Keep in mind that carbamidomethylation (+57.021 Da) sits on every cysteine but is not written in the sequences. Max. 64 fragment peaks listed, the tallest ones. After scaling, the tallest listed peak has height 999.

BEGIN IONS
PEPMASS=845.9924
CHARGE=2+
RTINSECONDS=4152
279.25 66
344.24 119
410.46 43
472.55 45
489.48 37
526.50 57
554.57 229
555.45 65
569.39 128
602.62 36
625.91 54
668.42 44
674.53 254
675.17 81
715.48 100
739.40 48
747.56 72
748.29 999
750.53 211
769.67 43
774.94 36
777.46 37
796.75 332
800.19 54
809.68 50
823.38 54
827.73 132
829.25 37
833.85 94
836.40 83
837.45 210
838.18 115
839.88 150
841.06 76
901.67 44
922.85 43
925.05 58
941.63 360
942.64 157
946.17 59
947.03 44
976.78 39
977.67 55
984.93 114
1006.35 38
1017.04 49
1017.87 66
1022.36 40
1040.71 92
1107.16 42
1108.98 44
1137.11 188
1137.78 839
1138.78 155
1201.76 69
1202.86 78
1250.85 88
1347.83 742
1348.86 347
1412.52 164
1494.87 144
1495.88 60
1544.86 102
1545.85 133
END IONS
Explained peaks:
m/z 489.48: y4
m/z 715.48: y6 +IL
m/z 941.63: y8 +PE
m/z 1040.71: y9 +V
m/z 1137.78: y10 +P
m/z 569.39: y10(2+)
m/z 1250.85: y11 +L
m/z 625.91: y11(2+)
m/z 1347.83: y12 +P
m/z 674.53: y12(2+)
m/z 1494.87: y13 +F
m/z 748.29: y13(2+)
m/z 796.75: y14(2+) +P
m/z 344.24: b3 +VPF
m/z 554.57: b5 +PL
m/z 750.53: b7 +PV
m/z 1202.86: b11
m/z 1544.86: b14 +NLD
m/z 526.50: a5
m/z 555.45: b5 M+1
m/z 942.64: y8 M+1
m/z 1138.78: y10 M+1
m/z 1348.86: y12 M+1
m/z 1495.88: y13 M+1
Best candidate: VPFPLPVPEILNLDK
Probability correct: 99%
Modifications: none
Monoisotopic mass: 1689.9705 Da
Error: -0.2 ppm
Bonds covered: 10 of 14
Measured neutral mass: 1689.970 Da
Stretches of unproven order: P8-E9, N12-D14

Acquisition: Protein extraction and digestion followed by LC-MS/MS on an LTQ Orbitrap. The sample: organism: Glycine max (soybean). The protease here was trypsin. For these measurements the instrument was LTQ Orbitrap. The fragment scans are low resolution (about ±0.5 m/z).